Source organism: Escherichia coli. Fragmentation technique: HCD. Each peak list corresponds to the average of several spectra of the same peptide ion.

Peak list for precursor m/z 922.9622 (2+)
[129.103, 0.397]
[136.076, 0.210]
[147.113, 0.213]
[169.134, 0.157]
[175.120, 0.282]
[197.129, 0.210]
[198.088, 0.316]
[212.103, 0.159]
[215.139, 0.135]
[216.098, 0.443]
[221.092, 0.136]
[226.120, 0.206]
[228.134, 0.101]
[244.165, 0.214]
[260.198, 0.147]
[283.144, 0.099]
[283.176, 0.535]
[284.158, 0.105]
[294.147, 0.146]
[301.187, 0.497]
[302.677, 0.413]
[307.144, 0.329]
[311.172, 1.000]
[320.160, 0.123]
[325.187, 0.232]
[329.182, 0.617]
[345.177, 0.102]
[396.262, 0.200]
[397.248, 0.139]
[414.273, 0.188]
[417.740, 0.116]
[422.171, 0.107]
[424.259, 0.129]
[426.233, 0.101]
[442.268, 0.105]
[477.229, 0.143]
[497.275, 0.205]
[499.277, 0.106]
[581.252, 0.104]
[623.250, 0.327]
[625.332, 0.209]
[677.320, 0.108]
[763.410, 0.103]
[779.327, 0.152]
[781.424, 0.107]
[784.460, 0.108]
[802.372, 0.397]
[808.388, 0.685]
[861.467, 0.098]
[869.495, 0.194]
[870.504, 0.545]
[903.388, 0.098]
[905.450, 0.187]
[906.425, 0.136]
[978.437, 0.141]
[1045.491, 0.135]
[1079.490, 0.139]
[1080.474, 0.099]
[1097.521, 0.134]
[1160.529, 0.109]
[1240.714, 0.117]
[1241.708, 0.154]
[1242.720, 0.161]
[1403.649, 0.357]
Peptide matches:
- GGTLIPVQTAQGVSNN[+0.9840]C[+57.0215]K: 0.95
PTMs: deamidation on N16 and carbamidomethylation on C17 | Molecular formula: C76H129N23O28S | Calculated mass: 1843.9098 Da | Explained intensity: 44% | Cleavages seen: 10 of 17
Labelled peaks: b4-H2O+ = 311.17, b4+ = 329.18, a4+ = 301.19, b3+ = 216.10, y1-H2O+ = 129.10, y13+ = 1403.65, y2+ = 307.14, y5+ = 623.25, b3-H2O+ = 198.09, int PVQ = 325.19, y1+ = 147.11, int PVQTAQ = 625.33, int PVQTA = 497.28, a5+ = 414.27, y7+ = 779.33, y9+ = 978.44, y10+ = 1079.49, b5-H2O+ = 424.26, y3+ = 422.17, b5+ = 442.27, int PVQT = 426.23